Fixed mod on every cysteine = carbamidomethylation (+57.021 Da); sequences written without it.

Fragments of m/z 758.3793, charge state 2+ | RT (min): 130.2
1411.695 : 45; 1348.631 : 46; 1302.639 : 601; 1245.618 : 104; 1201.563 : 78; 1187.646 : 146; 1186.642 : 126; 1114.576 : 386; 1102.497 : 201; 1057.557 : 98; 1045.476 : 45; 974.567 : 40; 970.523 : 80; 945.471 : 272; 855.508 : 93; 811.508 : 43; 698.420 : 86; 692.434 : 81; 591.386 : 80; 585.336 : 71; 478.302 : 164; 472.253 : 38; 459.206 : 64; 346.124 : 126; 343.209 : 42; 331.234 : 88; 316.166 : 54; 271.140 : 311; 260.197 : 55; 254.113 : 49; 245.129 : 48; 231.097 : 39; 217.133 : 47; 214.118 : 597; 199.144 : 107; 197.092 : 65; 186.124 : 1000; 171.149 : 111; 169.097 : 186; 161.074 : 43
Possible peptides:
1) NVGMGSDYTLFALK [99%]
Calculated mass: 1514.7439 Da
Error: +0.1 ppm
Explained intensity: 64%
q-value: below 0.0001
Source protein: Large ribosomal subunit protein bL27 (rpmA, O67650)
Neutral mass: 1514.744 Da
Residues the ladder does not order: N1-V2, D7-Y8, L13-K14
Interpreted peaks:
260.197,y2 +LK
331.234,y3 +A
478.302,y4 +F
591.386,y5 +L
692.434,y6 +T
970.523,y8 +DY
1057.557,y9 +S
1114.576,y10 +G
1245.618,y11 +M
1302.639,y12 +G
214.118,b2 +NV
271.140,b3 +G
459.206,b5 +MG
197.092,b2-NH3
254.113,b3-NH3
186.124,a2
Another precursor seems to contribute: VVEPDYLLLEAPR, charge 2, m/z 757.42; its peaks: b2 199.144, y3 343.209, y4 472.253, y5 585.336, y6 698.420, y7 811.508, y8 974.567, y10 1186.642

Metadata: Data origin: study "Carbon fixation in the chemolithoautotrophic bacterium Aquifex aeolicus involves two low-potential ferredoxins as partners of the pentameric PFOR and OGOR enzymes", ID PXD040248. The biological source of the sample is Aquifex aeolicus. Shotgun proteomic profiling of the chemolithoautotrophic hyperthermophile Aquifex aeolicus grown on hydrogen, thiosulfate and CO2, to check which carbon fixation enzymes (reverse TCA cycle, putative Wood-Ljungdahl-like pathway) are produced. These two runs are duplicate total-protein extracts prepared with the S-Trap method; there is no experimental contrast. Experimental condition: strain: VF5; material: cells; medium: SME mineral medium with thiosulfate under H2/CO2; time: late exponential phase; extract: total protein extract (5% SDS), S-Trap digestion. Proteolysis: trypsin. These are HCD spectra acquired on Q Exactive.